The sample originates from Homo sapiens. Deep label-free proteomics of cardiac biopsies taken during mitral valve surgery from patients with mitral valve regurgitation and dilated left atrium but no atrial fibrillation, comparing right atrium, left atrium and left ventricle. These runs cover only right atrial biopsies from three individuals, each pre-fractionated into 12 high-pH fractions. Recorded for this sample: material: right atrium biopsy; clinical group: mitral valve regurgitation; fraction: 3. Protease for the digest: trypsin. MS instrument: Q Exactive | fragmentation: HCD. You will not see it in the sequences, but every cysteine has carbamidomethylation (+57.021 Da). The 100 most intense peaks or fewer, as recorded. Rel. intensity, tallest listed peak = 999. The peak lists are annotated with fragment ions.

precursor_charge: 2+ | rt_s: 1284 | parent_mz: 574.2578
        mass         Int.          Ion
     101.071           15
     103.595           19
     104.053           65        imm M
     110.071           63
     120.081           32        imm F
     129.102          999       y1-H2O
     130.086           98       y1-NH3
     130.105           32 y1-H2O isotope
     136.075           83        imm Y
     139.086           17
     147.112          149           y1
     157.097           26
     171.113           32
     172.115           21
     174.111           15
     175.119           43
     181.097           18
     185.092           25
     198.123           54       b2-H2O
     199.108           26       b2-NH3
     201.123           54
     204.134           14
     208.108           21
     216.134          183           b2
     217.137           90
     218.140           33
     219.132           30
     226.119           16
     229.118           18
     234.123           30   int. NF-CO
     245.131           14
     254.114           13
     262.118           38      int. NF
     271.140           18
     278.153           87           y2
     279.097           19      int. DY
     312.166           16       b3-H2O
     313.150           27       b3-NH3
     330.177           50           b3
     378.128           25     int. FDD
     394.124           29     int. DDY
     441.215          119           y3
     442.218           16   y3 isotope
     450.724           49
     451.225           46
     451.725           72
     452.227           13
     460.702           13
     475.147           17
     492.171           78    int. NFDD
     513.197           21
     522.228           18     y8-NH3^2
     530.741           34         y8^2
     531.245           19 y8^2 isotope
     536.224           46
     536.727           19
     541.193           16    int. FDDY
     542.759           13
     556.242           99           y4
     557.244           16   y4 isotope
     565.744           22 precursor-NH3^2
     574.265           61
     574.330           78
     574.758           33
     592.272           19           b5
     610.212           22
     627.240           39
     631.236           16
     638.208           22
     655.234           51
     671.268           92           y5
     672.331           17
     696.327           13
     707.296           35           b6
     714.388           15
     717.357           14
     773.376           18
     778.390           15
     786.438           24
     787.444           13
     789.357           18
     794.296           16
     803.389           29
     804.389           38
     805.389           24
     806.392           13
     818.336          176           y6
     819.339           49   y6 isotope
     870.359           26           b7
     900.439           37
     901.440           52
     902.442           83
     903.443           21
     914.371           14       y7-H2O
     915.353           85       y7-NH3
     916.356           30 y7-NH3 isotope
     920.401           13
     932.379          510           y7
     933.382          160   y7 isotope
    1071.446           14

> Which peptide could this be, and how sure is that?
SKNFDDYMK (confidence 0.99)

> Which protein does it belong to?
Fatty acid-binding protein, heart (FABP3, P05413), residues 14 to 22.